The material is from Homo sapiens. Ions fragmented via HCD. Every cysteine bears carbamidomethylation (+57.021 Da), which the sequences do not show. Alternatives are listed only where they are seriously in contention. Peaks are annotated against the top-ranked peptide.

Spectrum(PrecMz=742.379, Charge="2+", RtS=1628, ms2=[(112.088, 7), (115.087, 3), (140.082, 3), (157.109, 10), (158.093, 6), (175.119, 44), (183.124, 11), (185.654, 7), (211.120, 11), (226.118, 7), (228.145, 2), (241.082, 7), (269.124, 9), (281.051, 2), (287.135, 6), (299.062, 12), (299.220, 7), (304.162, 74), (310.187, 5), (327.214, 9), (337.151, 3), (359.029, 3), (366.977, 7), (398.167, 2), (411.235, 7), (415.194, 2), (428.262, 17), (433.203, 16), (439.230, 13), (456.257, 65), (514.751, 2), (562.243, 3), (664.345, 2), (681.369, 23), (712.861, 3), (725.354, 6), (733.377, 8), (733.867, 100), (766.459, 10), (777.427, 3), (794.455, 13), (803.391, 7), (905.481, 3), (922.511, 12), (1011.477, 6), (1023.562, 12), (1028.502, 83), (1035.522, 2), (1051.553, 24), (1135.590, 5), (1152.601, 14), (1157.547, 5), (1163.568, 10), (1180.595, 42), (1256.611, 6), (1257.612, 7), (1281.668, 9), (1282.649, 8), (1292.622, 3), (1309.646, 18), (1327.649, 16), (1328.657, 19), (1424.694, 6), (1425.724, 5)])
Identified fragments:
112.088,imm R-NH3
157.109,y1-H2O
158.093,y1-NH3
175.119,y1
211.120,b2-NH3
226.118,internal PQ
228.145,b2
287.135,y2-NH3
299.220,a3
304.162,y2
310.187,b3-NH3
327.214,b3
415.194,y3-H2O
428.262,a4
433.203,y3
439.230,b4-NH3
456.257,b4
514.751,y8 2+
562.243,y4
664.345,b6-NH3
681.369,b6
733.377,precursor-H2O 2+
733.867,precursor-NH3 2+
766.459,a7
777.427,b7-NH3
794.455,b7
803.391,y6
905.481,b8-NH3
922.511,b8
1011.477,y8-NH3
1023.562,a9
1028.502,y8
1051.553,b9
1152.601,a10
1157.547,y9
1163.568,b10-NH3
1180.595,b10
1256.611,y10
1257.612,y10 isotope
1292.622,b11-NH3
1309.646,b11
1327.649,y11
1328.657,y11 isotope
Peptide: RAVEPQLQEEER (confidence 0.99)
Formula: C61H102N20O23
Calculated monoisotopic mass: 1482.7427 Da
Intensity explained: 86%
Backbone bonds with an ion: 10 of 11
Protein match: Phospholipid transfer protein (PLTP, P55058)
Protein positions: 251-262